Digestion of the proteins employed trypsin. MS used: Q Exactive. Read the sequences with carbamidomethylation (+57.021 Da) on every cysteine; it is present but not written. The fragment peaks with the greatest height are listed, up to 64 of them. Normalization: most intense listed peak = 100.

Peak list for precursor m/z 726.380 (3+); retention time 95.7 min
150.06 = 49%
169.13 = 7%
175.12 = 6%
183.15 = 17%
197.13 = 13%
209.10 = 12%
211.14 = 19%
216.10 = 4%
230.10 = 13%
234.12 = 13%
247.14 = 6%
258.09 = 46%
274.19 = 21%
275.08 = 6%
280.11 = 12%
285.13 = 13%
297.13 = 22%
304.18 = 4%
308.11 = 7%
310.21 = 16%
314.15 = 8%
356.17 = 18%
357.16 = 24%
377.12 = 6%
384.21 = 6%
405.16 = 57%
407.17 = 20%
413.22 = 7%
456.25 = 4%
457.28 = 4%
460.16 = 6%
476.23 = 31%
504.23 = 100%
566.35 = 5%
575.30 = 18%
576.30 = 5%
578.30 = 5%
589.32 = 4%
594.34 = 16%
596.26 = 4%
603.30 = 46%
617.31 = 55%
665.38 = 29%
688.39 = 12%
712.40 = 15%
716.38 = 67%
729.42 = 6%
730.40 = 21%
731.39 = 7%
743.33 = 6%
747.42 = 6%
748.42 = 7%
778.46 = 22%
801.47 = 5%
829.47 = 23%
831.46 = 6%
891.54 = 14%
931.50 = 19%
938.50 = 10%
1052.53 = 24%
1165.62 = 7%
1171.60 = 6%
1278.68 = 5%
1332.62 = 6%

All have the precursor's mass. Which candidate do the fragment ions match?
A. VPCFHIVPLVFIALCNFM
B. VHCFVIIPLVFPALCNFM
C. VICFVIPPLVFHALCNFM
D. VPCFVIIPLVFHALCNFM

Candidate D: VPCFVIIPLVFHALCNFM. The number of matched b and y ions is 6 for A, 3 for B, 4 for C and 9 for D.

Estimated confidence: secure
Marked peaks:
mz,ion
150.06,y1
297.13,y2
197.13,b2
357.16,b3
504.23,b4
603.30,b5
716.38,b6
829.47,b7
747.42,b13^2
169.13,a2
476.23,a4
575.30,a5
688.39,a6
801.47,a7
310.21,internal PLV
356.17,internal FHA
384.21,internal VFH
405.16,internal PCF
407.17,internal CFV
457.28,internal PLVF
594.34,internal PLVFH
617.31,internal PCFVI
665.38,internal PLVFHA
730.40,internal PCFVII